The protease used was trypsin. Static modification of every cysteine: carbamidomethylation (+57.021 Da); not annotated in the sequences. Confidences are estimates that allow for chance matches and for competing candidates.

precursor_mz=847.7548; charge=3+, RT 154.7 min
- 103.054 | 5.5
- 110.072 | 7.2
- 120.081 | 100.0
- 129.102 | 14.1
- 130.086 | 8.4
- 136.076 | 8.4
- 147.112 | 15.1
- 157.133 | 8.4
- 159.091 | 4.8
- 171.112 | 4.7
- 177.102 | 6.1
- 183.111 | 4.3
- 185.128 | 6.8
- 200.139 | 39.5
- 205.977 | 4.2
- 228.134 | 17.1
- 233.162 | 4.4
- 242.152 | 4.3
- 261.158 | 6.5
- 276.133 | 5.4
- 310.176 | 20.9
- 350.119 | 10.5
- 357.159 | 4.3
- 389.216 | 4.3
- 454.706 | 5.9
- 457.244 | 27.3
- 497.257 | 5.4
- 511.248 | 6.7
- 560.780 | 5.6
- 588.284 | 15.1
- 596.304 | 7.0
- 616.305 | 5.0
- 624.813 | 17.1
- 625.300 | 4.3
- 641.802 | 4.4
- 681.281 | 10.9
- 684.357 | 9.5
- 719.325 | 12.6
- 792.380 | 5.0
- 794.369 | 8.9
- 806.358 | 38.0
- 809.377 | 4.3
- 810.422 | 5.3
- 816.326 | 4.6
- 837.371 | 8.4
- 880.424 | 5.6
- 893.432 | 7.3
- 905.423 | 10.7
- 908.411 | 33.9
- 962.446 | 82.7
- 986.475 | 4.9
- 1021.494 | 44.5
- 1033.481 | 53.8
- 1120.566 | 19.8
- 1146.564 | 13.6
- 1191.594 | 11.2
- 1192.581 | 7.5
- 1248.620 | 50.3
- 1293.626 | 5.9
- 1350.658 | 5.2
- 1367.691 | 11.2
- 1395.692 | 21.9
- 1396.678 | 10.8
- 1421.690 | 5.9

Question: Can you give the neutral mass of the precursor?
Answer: The calculation (m/z − 1.00728) × 3 returns 2540.243 Da.

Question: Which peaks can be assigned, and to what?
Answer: Imm-F at 120.081, y_8 at 962.446, y_9 at 1033.481, b_12 at 1248.620, b_9 at 1021.494, a_2 at 200.139, y_6 at 806.358, b_8 at 908.411, y_3 at 457.244, b_13 at 1395.692, y_2 at 310.176, b_10 at 1120.566, b_2 at 228.134, b_12(2+) at 624.813, y_1 at 147.112, y_4 at 588.284, y_1-H2O at 129.102, y_10 at 1146.564, y_5 at 719.325, b_11 at 1191.594, a_13 at 1367.691, y_7 at 905.423, int. SMM at 350.119, y_1-NH3 at 130.086, Imm-Y at 136.076, int. AI-CO at 157.133, b_7 at 837.371, Imm-H at 110.072, b_11(2+) at 596.304, int. AI at 185.128, b_9(2+) at 511.248, int. FL at 261.158, y_13 at 1421.690, b_8(2+) at 454.706, y_11 at 1293.626, b_10(2+) at 560.780, int. AGF at 276.133, y_12 at 1350.658, b_12-NH3(2+) at 616.305, int. VA at 171.112, int. FL-CO at 233.162, a_7 at 809.377, int. AGFL at 389.216

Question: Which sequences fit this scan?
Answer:
#1 NLDDELHAIVAGFLAGVSMMFYK [confident]

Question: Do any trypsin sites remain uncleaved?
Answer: Zero missed sites.

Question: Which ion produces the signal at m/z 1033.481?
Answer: The signal at m/z 1033.481 is annotated y_9: the last 9 residues (AGVSMMFYK), charge 1+.